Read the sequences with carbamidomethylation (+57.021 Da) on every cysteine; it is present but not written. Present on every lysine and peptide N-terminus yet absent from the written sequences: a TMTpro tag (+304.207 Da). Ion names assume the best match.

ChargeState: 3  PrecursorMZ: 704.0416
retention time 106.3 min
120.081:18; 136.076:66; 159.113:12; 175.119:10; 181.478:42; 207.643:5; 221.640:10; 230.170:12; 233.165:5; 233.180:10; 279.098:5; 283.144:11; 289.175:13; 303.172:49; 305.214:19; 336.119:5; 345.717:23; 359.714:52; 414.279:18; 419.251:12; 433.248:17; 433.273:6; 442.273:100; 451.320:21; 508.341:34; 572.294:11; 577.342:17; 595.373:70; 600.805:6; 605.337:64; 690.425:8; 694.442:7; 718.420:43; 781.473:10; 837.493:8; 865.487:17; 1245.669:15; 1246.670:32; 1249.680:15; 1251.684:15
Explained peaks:
mz,ion
451.32,y1
508.34,y2
595.37,y3
694.44,y4
781.47,y5
442.27,b1
221.64,b1²⁺
605.34,b2
303.17,b2²⁺
718.42,b3
359.71,b3²⁺
865.49,b4
433.25,b4²⁺
572.29,b6²⁺
600.81,b7²⁺
414.28,a1
577.34,a2
690.43,a3
837.49,a4
279.10,int(YD)
336.12,int(YDG)
120.08,Imm-F
136.08,Imm-Y
305.21,whole tag
Leading candidate: HYLFYDGESVSGK [99%]
Mods: only the fixed ones | Formula: C85[13C]14H146N18[15N]4O28 | Theoretical neutral mass: 2109.1028 Da | Share of listed intensity explained: 74% | Measured neutral mass: 2109.103 Da

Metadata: Organisms in this study: Homo sapiens and Mus musculus. The sample: run type: fraction series; material: hippocampus; tmt channels: wild type and Crbn knockout mice (4 each); fraction: 14. The protease here was trypsin. Fragment spectra were generated by HCD and measured on Orbitrap Eclipse.